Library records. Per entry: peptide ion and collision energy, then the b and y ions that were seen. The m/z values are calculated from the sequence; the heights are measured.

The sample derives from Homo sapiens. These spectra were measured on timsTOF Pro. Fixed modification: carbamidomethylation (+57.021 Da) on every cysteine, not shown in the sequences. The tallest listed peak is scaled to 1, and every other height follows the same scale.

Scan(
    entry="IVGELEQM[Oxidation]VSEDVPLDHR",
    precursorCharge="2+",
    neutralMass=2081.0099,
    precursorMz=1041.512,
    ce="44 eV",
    mz=np.array([312.178, 399.224, 512.308, 637.342, 736.410, 769.409, 916.444, 1067.512, 1166.580, 1231.588]),
    intensity=np.array([0.54, 0.56, 0.94, 1.00, 0.45, 0.20, 0.35, 0.50, 0.36, 0.51]),
    label=["y2", "b4", "b5", "y5", "y6", "b7", "b8", "y9", "y10", "b11"]
)

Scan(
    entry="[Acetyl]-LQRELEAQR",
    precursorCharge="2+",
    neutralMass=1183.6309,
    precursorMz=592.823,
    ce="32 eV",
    mz=np.array([374.215, 440.262, 569.304, 616.341, 745.384, 811.431]),
    intensity=np.array([0.89, 0.44, 1.00, 0.60, 0.80, 0.16]),
    label=["y3", "b3", "b4", "y5", "y6", "b6"]
)

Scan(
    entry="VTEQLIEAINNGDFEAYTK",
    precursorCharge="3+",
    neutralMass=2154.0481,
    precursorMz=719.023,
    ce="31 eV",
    mz=np.array([458.225, 482.261, 571.309, 684.393, 758.372, 792.881, 813.435, 873.399, 884.472, 930.420, 997.556, 1044.463, 1158.506, 1397.691]),
    intensity=np.array([0.83, 0.83, 0.79, 0.54, 0.21, 0.83, 1.00, 0.54, 0.75, 0.60, 0.54, 0.73, 0.54, 0.56]),
    label=["b4", "y4", "b5", "b6", "y6", "y14^2", "b7", "y7", "b8", "y8", "b9", "y9", "y10", "b13"]
)

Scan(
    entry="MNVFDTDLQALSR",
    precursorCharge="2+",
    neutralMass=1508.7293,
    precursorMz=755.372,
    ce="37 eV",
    mz=np.array([246.091, 345.159, 446.272, 574.331, 687.415, 802.442, 823.329, 903.489, 1018.516, 1165.585, 1264.653]),
    intensity=np.array([0.89, 0.86, 0.44, 0.55, 1.00, 0.35, 0.29, 0.84, 0.52, 0.29, 0.36]),
    label=["b2", "b3", "y4", "y5", "y6", "y7", "b7", "y8", "y9", "y10", "y11"]
)

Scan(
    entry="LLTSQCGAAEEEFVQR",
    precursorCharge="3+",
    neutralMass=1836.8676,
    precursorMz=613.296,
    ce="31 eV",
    mz=np.array([227.175, 303.178, 328.223, 549.314, 678.357, 712.317, 755.833, 807.400, 831.403, 902.440, 936.442, 1007.479, 1078.516]),
    intensity=np.array([0.75, 0.41, 0.53, 0.19, 0.67, 0.61, 1.00, 0.30, 0.29, 0.30, 0.50, 0.39, 0.31]),
    label=["b2", "y2", "b3", "y4", "y5", "y12^2", "y13^2", "y6", "b8", "b9", "y7", "y8", "y9"]
)

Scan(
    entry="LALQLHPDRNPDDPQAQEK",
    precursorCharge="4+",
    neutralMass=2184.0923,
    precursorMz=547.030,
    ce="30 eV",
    mz=np.array([404.214, 408.198, 426.271, 475.251, 514.238, 676.414, 700.362, 755.350, 815.389, 823.880, 880.422, 891.450, 930.416, 1027.469, 1141.512]),
    intensity=np.array([0.27, 0.40, 0.21, 0.22, 0.39, 0.29, 1.00, 0.73, 0.26, 0.46, 0.42, 0.24, 0.26, 0.33, 0.21]),
    label=["y3", "y7^2", "b4", "y4", "y9^2", "b6", "y6", "y13^2", "y7", "y14^2", "y15^2", "b16^2", "y8", "y9", "y10"]
)

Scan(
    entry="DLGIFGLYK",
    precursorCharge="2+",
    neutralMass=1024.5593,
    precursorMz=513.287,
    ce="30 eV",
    mz=np.array([286.140, 310.176, 480.282, 627.350, 740.434, 797.456]),
    intensity=np.array([0.44, 0.55, 0.34, 0.65, 0.44, 1.00]),
    label=["b3", "y2", "y4", "y5", "y6", "y7"]
)

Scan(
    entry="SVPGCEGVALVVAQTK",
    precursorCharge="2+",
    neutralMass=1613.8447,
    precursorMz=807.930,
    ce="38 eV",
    mz=np.array([248.160, 284.160, 341.182, 376.219, 447.256, 501.213, 546.325, 630.255, 645.393, 687.277, 758.477, 786.345, 829.514, 857.382, 928.583, 970.466, 985.604, 1069.535, 1114.647, 1168.603, 1239.640, 1274.677, 1331.699, 1428.752, 1468.746]),
    intensity=np.array([0.12, 0.37, 0.09, 0.17, 0.65, 0.10, 0.70, 0.19, 0.30, 0.17, 0.36, 0.24, 1.00, 0.06, 0.26, 0.11, 0.48, 0.04, 0.22, 0.02, 0.08, 0.19, 0.13, 0.27, 0.06]),
    label=["y2", "b3", "b4", "y3", "y4", "b5", "y5", "b6", "y6", "b7", "y7", "b8", "y8", "b9", "y9", "b10", "y10", "b11", "y11", "b12", "b13", "y12", "y13", "y14", "b15"]
)

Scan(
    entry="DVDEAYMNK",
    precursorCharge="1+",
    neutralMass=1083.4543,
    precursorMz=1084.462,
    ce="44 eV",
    mz=np.array([459.172, 530.209, 555.260, 626.297, 693.273, 755.339, 824.313, 870.366, 969.435]),
    intensity=np.array([0.95, 0.94, 0.69, 0.76, 0.79, 0.59, 1.00, 0.40, 0.66]),
    label=["b4", "b5", "y4", "y5", "b6", "y6", "b7", "y7", "y8"]
)

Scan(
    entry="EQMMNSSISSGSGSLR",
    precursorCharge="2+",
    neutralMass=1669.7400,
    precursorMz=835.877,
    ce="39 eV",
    mz=np.array([258.108, 389.149, 432.257, 520.189, 576.310, 663.342, 750.374, 863.458, 950.490, 1037.522, 1151.565, 1282.606, 1296.520, 1413.646]),
    intensity=np.array([0.50, 0.54, 0.61, 0.47, 0.79, 0.51, 0.21, 0.32, 0.27, 1.00, 0.55, 0.45, 0.36, 0.34]),
    label=["b2", "b3", "y4", "b4", "y6", "y7", "y8", "y9", "y10", "y11", "y12", "y13", "b13", "y14"]
)